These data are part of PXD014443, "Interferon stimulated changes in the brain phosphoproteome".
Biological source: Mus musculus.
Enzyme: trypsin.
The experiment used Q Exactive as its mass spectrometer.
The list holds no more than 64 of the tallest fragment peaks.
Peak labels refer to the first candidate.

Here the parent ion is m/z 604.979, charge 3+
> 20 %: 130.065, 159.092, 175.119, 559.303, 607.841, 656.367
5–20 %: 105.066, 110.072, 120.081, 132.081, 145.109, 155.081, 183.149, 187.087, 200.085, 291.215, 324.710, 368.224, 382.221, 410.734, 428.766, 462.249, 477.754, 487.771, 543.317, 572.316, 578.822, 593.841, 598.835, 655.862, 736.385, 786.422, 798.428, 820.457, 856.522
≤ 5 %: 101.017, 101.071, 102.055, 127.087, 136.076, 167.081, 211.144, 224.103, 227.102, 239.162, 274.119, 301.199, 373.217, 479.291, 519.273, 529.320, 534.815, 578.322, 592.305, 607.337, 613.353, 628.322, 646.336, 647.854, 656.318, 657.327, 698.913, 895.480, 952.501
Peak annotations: 145.109 (cleaved tag), 175.119 (y1), 373.217 (b4-H2O²⁺), 382.221 (b4²⁺), 410.734 (b5²⁺), 462.249 (y4), 487.771 (b7²⁺), 559.303 (y5), 572.316 (p-H3PO4³⁺), 578.822 (b9-H3PO4²⁺), 628.322 (y6-H3PO4), 655.862 (b11-H3PO4²⁺), 736.385 (y13-H3PO4²⁺), 798.428 (y8-H3PO4), 820.457 (b5), 895.480 (y9-H3PO4), 952.501 (y10-H3PO4)
Interpretation: (+144.10)-VK(+144.10)C(+57.02)SGPGLS(+79.97)PGMVR 99%
Modifications: an iTRAQ 4-plex tag on the N-terminus, an iTRAQ 4-plex tag on K2, carbamidomethylation on C3 and phosphorylation on S9 | Matched intensity: 27% | Backbone bonds with an ion: 6 of 13 | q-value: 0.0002 | Protein's organism: Mus musculus | Stretches of unproven order: V1-S4, P6-G7, L8-S9, G11-V13